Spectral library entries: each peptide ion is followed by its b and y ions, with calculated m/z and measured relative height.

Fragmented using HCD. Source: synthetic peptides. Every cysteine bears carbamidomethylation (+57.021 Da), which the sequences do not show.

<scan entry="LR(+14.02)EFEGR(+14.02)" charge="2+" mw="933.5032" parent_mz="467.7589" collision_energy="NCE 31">
<mzs>189.135 246.156 284.208 375.199 411.217 413.251 522.267 560.319 651.310 689.362 746.383</mzs>
<intensities>270 999 70 90 110 90 310 100 859 779 330</intensities>
<label>"y1" "y2" "b2" "y3" "y6++" "b3" "y4" "b4" "y5" "b5" "b6"</label>
</scan>

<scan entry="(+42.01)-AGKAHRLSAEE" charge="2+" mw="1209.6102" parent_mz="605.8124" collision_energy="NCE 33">
<mzs>148.060 171.076 277.103 299.171 332.188 348.140 370.208 388.730 421.212 432.246 435.172 456.730 467.764 507.267 520.778 532.286 548.256 549.289 663.369 704.357 776.453 841.416 863.485 912.453 934.522 1040.548 1063.564 1097.570</mzs>
<intensities>240 40 100 150 80 50 400 90 50 310 30 70 360 110 180 769 20 390 130 310 70 719 60 999 90 30 60 60</intensities>
<label>"y1" "b2" "y2" "b3" "b6++" "y3" "b4" "b7++" "y7++" "b8++" "y4" "y8++" "b9++" "b5" "y9++" "b10++" "y5" "y10++" "b6" "y6" "b7" "y7" "b8" "y8" "b9" "y9" "b10" "y10"</label>
</scan>

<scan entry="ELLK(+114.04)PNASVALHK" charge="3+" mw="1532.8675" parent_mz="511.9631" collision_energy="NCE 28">
<mzs>147.113 199.132 243.134 284.172 327.700 363.219 397.256 468.293 468.767 567.361 589.836 598.356 646.378 654.393 702.920 725.430 809.452 839.473 880.489 936.526</mzs>
<intensities>70 10 170 170 90 80 100 500 999 320 539 30 270 410 20 190 20 150 10 480</intensities>
<label>"y1" "y3++" "b2" "y2" "y6++" "y7++" "y3" "y4" "y9++" "y5" "y10++" "b4" "y11++" "y6" "y12++" "y7" "b6" "y8" "b7" "y9"</label>
</scan>

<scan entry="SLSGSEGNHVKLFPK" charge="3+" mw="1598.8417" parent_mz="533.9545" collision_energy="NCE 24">
<mzs>201.123 244.166 288.155 520.306 584.827 628.343 656.854 700.370</mzs>
<intensities>160 30 20 20 20 30 120 999</intensities>
<label>"b2" "y2" "b3" "y9++" "y10++" "y11++" "y12++" "y13++"</label>
</scan>

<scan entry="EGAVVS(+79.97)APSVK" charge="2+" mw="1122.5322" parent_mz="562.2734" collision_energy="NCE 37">
<mzs>147.113 187.071 246.181 258.108 333.213 357.177 384.189 430.266 501.303 668.302 767.370</mzs>
<intensities>230 440 140 509 100 80 40 999 230 170 20</intensities>
<label>"y1" "b2" "y2" "b3" "y3" "b4" "y7++" "y4" "y5" "y6" "y7"</label>
</scan>

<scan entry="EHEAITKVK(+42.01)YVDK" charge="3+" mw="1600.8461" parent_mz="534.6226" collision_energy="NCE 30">
<mzs>147.113 262.140 267.109 361.208 396.151 397.226 461.274 467.188 511.798 524.271 539.798 568.340 580.273 603.858 621.330 668.380 681.320 694.377 728.378 793.445 921.540 1022.588</mzs>
<intensities>649 529 999 170 310 170 190 200 310 360 100 280 160 599 40 989 50 589 120 450 140 160</intensities>
<label>"y1" "y2" "b2" "y3" "b3" "y6++" "y7++" "b4" "y8++" "y4" "b9++" "y9++" "b5" "y10++" "b10++" "y11++" "b6" "y5" "b12++" "y6" "y7" "y8"</label>
</scan>

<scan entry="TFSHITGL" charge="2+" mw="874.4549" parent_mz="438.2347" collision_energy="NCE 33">
<mzs>132.102 189.123 249.123 290.171 473.214 540.314 586.298 627.346 744.367 774.414</mzs>
<intensities>939 999 190 280 859 220 440 729 260 250</intensities>
<label>"y1" "y2" "b2" "y3" "b4" "y5" "b5" "y6" "b7" "y7"</label>
</scan>

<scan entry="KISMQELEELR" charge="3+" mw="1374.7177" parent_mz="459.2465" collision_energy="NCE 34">
<mzs>175.119 242.186 288.203 294.662 329.218 330.190 415.726 417.246 458.740 460.259 546.288 588.317 659.372 717.360 788.415 830.444 916.473</mzs>
<intensities>849 133 516 17 83 50 33 433 150 216 999 133 366 233 183 33 133</intensities>
<label>"y1" "b2" "y2" "b5++" "b3" "y5++" "b7++" "y3" "y7++" "b4" "y4" "b5" "y5" "b6" "y6" "b7" "y7"</label>
</scan>

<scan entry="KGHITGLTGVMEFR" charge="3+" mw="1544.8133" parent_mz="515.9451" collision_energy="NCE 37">
<mzs>175.119 186.124 226.119 297.672 322.187 323.183 354.214 404.737 436.267 451.230 537.314 582.270 594.336 681.339 707.420 738.360 808.468 839.408 865.489 964.557</mzs>
<intensities>340 50 20 30 509 120 50 20 80 340 60 999 250 220 140 649 30 280 160 30</intensities>
<label>"y1" "b2" "y3++" "b6++" "y2" "b3" "b7++" "b8++" "b4" "y3" "b5" "y4" "b6" "y5" "b7" "y6" "b8" "y7" "b9" "b10"</label>
</scan>

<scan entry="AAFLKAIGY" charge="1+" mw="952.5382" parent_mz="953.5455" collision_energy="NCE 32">
<mzs>143.081 239.103 290.150 352.187 403.234 531.329 551.319 602.366 664.403 715.450 772.472 811.471</mzs>
<intensities>20 20 959 20 360 150 180 999 40 300 50 20</intensities>
<label>"b2" "y2" "b3" "y3" "b4" "b5" "y5" "b6" "y6" "b7" "b8" "y7"</label>
</scan>

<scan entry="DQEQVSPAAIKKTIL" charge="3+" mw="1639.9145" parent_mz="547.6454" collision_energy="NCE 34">
<mzs>132.102 244.093 245.186 358.257 373.135 393.776 429.295 474.329 477.821 501.194 521.337 570.871 602.424 634.900 699.422 715.508 786.545 857.582 954.635 1041.667 1140.735</mzs>
<intensities>260 999 110 40 210 40 40 140 929 60 869 310 240 80 150 120 170 100 310 190 40</intensities>
<label>"y1" "b2" "y2" "y6++" "b3" "y7++" "y8++" "y4" "y9++" "b4" "y10++" "y11++" "y5" "y12++" "y13++" "y6" "y7" "y8" "y9" "y10" "y11"</label>
</scan>

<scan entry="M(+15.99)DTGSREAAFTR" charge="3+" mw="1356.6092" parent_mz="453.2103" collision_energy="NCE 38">
<mzs>175.119 212.121 263.070 276.167 423.235 425.730 469.246 494.272 497.757 548.281 565.309 605.794 694.352</mzs>
<intensities>619 20 110 240 470 40 190 440 999 919 380 310 350</intensities>
<label>"y1" "y3++" "b2" "y2" "y3" "y7++" "y8++" "y4" "y9++" "y10++" "y5" "y11++" "y6"</label>
</scan>

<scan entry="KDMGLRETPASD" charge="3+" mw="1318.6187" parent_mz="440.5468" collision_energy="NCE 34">
<mzs>134.045 221.077 244.129 351.192 375.170 389.167 415.713 432.191 444.725 466.237 514.763 545.275 550.282 593.798 830.419 931.467 1099.556</mzs>
<intensities>999 779 100 20 20 20 50 10 30 669 130 10 310 40 20 70 20</intensities>
<label>"y1" "y2" "b2" "b6++" "b3" "y4" "b7++" "b4" "y8++" "b8++" "b9++" "b5" "b10++" "b11++" "b7" "b8" "b10"</label>
</scan>

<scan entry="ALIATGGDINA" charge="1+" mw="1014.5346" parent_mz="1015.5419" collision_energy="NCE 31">
<mzs>185.128 204.098 298.213 317.182 369.250 470.297 527.319 546.252 647.299 699.367 718.337 812.451</mzs>
<intensities>440 140 999 80 519 270 80 90 170 579 80 110</intensities>
<label>"b2" "y2" "b3" "y3" "b4" "b5" "b6" "y6" "y7" "b8" "y8" "b9"</label>
</scan>